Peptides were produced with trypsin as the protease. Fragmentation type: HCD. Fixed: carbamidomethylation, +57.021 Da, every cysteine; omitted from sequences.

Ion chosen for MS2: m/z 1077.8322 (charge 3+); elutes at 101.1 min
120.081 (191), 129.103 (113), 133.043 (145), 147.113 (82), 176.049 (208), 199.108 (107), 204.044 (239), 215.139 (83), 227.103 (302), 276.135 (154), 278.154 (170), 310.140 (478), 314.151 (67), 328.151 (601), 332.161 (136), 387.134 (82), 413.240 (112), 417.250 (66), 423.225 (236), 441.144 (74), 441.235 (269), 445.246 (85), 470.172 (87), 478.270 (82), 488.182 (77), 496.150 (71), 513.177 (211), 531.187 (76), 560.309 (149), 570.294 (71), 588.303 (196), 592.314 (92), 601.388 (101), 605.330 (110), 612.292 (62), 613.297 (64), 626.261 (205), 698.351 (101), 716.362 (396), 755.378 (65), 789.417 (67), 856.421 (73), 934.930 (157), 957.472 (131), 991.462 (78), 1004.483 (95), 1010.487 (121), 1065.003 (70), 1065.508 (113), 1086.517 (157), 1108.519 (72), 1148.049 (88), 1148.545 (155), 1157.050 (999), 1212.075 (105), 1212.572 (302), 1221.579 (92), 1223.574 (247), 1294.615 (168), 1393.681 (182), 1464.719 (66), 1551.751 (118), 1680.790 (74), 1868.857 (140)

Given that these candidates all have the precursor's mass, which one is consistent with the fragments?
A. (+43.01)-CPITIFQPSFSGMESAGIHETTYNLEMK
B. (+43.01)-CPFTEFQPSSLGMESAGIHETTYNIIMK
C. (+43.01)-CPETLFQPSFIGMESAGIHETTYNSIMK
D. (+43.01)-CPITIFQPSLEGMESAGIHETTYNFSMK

C, namely (+43.01)-CPETLFQPSFIGMESAGIHETTYNSIMK. Compare the matched b and y ions: 3 for A, 5 for B, 22 for C and 4 for D.

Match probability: 99%
What each peak is: 120.081 -> imm(F) | 129.103 -> y1-18 | 133.043 -> imm(C(cam)) | 147.113 -> y1 | 176.049 -> a1 | 199.108 -> internal PE-28 | 204.044 -> b1 | 215.139 -> internal TL | 227.103 -> internal PE | 276.135 -> internal FQ | 278.154 -> y2 | 310.140 -> internal PET-18 | 314.151 -> internal PSF-18 | 328.151 -> internal PET | 332.161 -> internal PSF | 441.235 -> internal PETL | 445.246 -> internal PSFI | 478.270 -> y4 | 513.177 -> b4-18 | 531.187 -> b4 | 588.303 -> internal PETLF | 592.314 -> y5 | 612.292 -> y10^2 | 626.261 -> b5-18 | 716.362 -> internal PETLFQ | 755.378 -> y6 | 856.421 -> y7 | 934.930 -> y17^2 | 957.472 -> y8 | 1065.003 -> y19^2 | 1065.508 -> y19^2 iso1 | 1086.517 -> y9 | 1108.519 -> y20^2 | 1148.049 -> y21-18^2 | 1148.545 -> y21-17^2 | 1157.050 -> y21^2 | 1212.075 -> y22-18^2 | 1212.572 -> y22-17^2 | 1223.574 -> y10 | 1294.615 -> y23^2 | 1393.681 -> y12 | 1464.719 -> y13 | 1551.751 -> y14 | 1680.790 -> y15 | 1868.857 -> y17